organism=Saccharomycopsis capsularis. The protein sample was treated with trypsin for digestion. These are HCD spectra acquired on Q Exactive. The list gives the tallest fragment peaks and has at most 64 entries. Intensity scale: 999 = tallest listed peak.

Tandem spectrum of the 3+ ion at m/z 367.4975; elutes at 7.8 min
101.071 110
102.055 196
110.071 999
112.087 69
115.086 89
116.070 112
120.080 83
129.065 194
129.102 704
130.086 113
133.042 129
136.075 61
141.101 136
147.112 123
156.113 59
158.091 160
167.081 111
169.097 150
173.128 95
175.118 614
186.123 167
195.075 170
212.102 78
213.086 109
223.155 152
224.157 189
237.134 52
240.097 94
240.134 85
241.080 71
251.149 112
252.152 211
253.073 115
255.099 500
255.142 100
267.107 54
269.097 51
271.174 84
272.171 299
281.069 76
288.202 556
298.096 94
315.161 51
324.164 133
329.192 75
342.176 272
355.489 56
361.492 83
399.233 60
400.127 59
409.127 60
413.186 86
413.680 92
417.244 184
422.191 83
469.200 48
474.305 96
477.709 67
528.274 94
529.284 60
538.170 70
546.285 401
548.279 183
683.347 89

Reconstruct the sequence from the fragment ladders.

The neutral mass of the precursor (m/z 367.4975, 3+) is 1099.471 Da.

y ions: C-terminus first, starting mass water plus a proton (19.018):
y1 175.118: +156.100 = R
y2 288.202: +113.084 = L/I
y3 417.244: +129.042 = E
y4 546.285: +129.041 = E
y5 683.347: +137.062 = H
From the last y ion to the intact peptide (MH+): 417.13 = an unresolved gap

The steps fix <gap 417.13>HEELR, where a mass stands for residues that they leave open. Each L may be isoleucine.

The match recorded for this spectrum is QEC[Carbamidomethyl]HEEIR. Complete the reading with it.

- QEC[Carbamidomethyl]: calculated 417.132, observed 417.13
Peptide mass: 1099.472 Da (calculated).

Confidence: 99%
Identified fragments: y1 = 175.12; y2 = 288.20; y3 = 417.24; y4 = 546.29; y5 = 683.35; y5++ = 342.18; y6++ = 422.19; y1-NH3 = 158.09; y2-NH3 = 271.17; y3-H2O = 399.23; y4-H2O = 528.27; y6-H2O++ = 413.19; y6-NH3++ = 413.68; y7-H2O++ = 477.71; b2-H2O = 240.10; b2-NH3 = 241.08; b3-H2O = 400.13; b4-NH3 = 538.17; b4-H2O++ = 269.10; a1 = 101.07; p-H2O+++ = 361.49; int. HE = 267.11; int. C[Carbamidomethyl]H = 298.10; imm E = 102.06; imm H = 110.07; imm R-NH3 = 112.09; imm C(cam) = 133.04